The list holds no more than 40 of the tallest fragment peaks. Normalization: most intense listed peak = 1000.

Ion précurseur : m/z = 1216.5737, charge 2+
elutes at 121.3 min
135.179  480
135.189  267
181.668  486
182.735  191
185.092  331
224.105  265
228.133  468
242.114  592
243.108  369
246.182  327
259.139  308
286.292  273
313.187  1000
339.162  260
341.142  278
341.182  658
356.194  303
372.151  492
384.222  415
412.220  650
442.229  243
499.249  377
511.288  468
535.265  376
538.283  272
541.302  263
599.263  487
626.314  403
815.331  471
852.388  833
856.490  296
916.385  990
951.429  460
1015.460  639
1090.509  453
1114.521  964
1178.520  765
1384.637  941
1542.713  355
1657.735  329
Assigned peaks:
ion	m/z
y5	599.263
y7 +SE	815.331
y8 +T	916.385
y9 +V	1015.460
y10 +Y	1178.520
b5	442.229
b6 +V	541.302
y5-CH4SO	535.265
y8-CH4SO	852.388
y10-CH4SO	1114.521
internal PSG-H2O	224.105
internal GVA	228.133
internal PSG	242.114
internal AGN	243.108
internal PSGV	341.182
internal PSGVA	412.220
internal PSGVAV	511.288
Candidate: LSPSGVAVDSAGNVYVTSEGM[Oxidation]YGR (prob. 0.90)
Modifications: oxidation on M21; Explained intensity: 51%; Backbone bonds with an ion: 7 of 23; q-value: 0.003; Protein's organism: Mycobacterium tuberculosis; Observed mass: 2431.133 Da; Order not shown by the fragments: L1-G5, A7-V14, S18-E19, G20-R24

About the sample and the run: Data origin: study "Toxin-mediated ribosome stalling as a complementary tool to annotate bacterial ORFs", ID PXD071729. The biological source of the sample is Mycobacterium tuberculosis H37Rv. Protease: trypsin. Tandem mass spectra were obtained on Orbitrap Eclipse.